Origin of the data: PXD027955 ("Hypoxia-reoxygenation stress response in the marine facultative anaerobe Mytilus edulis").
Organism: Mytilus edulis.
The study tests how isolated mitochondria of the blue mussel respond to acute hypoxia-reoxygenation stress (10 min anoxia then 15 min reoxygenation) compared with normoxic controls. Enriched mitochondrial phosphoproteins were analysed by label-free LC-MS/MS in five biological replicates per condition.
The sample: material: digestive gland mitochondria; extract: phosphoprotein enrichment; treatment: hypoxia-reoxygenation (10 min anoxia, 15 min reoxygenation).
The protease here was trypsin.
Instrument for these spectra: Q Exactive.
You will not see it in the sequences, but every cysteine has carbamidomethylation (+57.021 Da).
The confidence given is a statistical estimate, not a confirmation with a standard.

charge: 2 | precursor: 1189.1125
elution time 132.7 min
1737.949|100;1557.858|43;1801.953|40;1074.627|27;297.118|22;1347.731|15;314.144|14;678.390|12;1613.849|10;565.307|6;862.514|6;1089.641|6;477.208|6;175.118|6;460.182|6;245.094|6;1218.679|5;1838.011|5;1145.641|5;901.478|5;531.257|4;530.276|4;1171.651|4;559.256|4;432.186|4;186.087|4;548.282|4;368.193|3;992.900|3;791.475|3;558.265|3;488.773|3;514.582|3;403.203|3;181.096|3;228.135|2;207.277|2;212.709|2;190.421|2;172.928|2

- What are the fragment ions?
  175.118 [y1] | 565.307 [y5] | 678.390 [y6] | 791.475 [y7] | 862.514 [y8] | 1089.641 [y10] | 1218.679 [y11] | 1347.731 [y12] | 1557.858 [y14] | 1801.953 [y16] | 901.478 [y16++] | 186.087 [b2] | 314.144 [b3] | 477.208 [b4] | 548.282 [y5-NH3] | 1737.949 [y16-CH4SO] | 297.118 [b3-NH3] | 460.182 [b4-NH3] | 558.265 [b5-H2O] | 559.256 [b5-NH3] | 228.135 [internal QV] | 245.094 [internal PM(ox)]

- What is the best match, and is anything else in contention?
  QGQYVPM(ox)PIEEQVAIIYAGVR [very high]

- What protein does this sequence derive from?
  ATP synthase subunit alpha (MEDL_55948, A0A8S3UNN8), residues 472 to 492 (other genes whose proteins hold it: 1).

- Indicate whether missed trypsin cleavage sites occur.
  Missed sites: 0.

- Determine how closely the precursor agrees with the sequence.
  Referenced to the computed m/z of 1189.1147, the error is -1.8 ppm.

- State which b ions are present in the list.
  b2, b3 and b4.